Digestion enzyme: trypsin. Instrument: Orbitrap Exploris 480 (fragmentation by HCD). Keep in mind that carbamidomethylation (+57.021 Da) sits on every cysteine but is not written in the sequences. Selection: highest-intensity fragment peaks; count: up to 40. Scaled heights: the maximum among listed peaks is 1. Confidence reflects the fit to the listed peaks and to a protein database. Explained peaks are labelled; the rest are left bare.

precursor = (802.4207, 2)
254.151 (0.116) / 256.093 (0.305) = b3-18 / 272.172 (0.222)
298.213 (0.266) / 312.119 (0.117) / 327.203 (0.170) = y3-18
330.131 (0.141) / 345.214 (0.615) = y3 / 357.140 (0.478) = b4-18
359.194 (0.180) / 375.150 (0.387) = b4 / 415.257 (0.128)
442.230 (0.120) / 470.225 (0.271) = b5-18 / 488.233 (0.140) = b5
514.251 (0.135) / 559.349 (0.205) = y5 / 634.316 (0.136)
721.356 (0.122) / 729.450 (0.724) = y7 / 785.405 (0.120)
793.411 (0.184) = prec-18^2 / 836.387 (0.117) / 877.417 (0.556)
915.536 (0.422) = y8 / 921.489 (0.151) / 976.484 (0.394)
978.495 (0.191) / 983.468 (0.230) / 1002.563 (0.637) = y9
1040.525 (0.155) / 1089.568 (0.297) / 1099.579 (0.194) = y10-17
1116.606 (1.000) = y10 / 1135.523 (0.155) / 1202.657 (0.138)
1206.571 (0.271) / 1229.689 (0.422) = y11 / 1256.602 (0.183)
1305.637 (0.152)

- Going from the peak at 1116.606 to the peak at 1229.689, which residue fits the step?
  A difference of 113.083 is observed; it matches leucine or isoleucine (L/I), residue mass 113.084.

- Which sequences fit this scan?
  {"DTGTLNSWGLTITPK": 0.99}

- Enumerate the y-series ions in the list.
  y3, y5, y7, y8, y9, y10 and y11.

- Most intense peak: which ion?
  mz=1116.606; ion=y10; description=the last 10 residues (NSWGLTITPK), charge 1+

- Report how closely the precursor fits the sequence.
  Compared with the calculated m/z (802.4199), the error amounts to +0.9 ppm.